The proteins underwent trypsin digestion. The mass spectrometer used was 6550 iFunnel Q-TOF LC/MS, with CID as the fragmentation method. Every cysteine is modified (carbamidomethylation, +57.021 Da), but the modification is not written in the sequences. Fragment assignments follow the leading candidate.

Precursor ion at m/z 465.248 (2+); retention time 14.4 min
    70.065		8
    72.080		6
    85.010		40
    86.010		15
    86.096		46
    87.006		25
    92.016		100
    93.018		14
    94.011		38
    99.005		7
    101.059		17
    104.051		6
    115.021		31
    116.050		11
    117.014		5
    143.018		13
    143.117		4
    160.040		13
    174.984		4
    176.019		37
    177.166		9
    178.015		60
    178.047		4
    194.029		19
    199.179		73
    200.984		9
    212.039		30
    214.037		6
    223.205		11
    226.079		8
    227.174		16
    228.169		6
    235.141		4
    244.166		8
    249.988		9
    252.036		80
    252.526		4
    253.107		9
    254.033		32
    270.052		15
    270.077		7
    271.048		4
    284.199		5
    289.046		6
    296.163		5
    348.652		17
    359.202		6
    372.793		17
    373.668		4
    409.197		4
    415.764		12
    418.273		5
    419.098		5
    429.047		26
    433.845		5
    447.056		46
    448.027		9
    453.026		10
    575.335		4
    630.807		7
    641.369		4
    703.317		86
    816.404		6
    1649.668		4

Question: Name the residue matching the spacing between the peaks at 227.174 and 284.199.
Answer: The match is glycine (G): gap 57.025, residue mass 57.021.

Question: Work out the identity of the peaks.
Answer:
244.166	y2+
703.317	y6+
816.404	y7+
227.174	b2+
284.199	b3+
199.179	a2+
70.065	imm P
86.096	imm L/I

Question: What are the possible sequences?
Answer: LIGCQNPK
Probability correct: 90%
Could also be: none

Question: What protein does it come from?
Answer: Aspartic proteinase nepenthesin-2 (L484_018836, W9RXM8, Morus notabilis), residues 154 to 161.